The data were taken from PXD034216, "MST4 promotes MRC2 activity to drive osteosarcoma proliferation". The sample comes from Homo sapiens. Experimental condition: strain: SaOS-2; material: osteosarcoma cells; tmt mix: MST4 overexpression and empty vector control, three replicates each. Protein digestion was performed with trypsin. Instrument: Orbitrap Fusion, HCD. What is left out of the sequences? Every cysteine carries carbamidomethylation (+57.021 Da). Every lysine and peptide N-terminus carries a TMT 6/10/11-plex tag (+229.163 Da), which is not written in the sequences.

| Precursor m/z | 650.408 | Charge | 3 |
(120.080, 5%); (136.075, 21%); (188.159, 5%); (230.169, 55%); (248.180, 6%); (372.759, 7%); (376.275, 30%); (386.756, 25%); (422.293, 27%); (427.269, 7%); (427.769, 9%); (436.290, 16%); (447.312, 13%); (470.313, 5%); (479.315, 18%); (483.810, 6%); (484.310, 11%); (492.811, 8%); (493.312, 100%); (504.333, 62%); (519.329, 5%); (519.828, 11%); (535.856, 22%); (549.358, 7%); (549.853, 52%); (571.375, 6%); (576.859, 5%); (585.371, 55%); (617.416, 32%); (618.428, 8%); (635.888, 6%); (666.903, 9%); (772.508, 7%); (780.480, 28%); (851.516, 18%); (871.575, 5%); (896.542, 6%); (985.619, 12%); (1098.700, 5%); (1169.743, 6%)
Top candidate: KANVNLAYLGAK [0.99]
Formula: C81[13C]12H156N19[15N]3O22 | Matched intensity: 76% | Cleavages seen: 9 of 11 | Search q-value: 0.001 | Neutral mass: 1948.202 Da
Assignments: 136.075 imm Y | 230.169 intact tag | 376.275 y1 | 386.756 b3^2 | 436.290 b4^2 | 447.312 y2 | 484.310 b5-H2O^2 | 493.312 b5^2 | 504.333 y3 | 549.853 b6^2 | 576.859 b7-NH3^2 | 585.371 b7^2 | 617.416 y4 | 666.903 b8^2 | 772.508 b3 | 780.480 y5 | 851.516 y6 | 871.575 b4 | 985.619 b5 | 1098.700 b6 | 1169.743 b7